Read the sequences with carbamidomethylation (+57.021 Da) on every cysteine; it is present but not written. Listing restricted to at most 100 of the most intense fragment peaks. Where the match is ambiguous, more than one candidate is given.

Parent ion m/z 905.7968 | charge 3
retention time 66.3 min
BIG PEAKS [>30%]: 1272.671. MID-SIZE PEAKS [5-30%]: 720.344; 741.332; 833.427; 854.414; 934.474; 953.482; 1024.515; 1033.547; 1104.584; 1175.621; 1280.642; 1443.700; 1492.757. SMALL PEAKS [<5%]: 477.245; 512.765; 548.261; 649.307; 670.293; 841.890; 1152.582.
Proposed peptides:
1) FHANEAAIVAQAGYPAAVTIATNMAGR: firm
PTMs: none
Elemental formula: C119H187N35O36S
Error: +3.2 ppm
Explained intensity: 99%
Residues the ladder does not order: F1-A6, N23-R27
Peak assignments:
477.245,b(9)^2
512.765,b(10)^2
548.261,y(5)
649.307,y(6)
670.293,b(6)
720.344,y(7)
741.332,b(7)
833.427,y(8)
854.414,b(8)
934.474,y(9)
953.482,b(9)
1024.515,b(10)
1033.547,y(10)
1104.584,y(11)
1152.582,b(11)
1175.621,y(12)
1272.671,y(13)
1280.642,b(13)
1443.700,b(14)
1492.757,y(15)

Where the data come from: Cleaved with trypsin. Mass spectrometer: Q Exactive.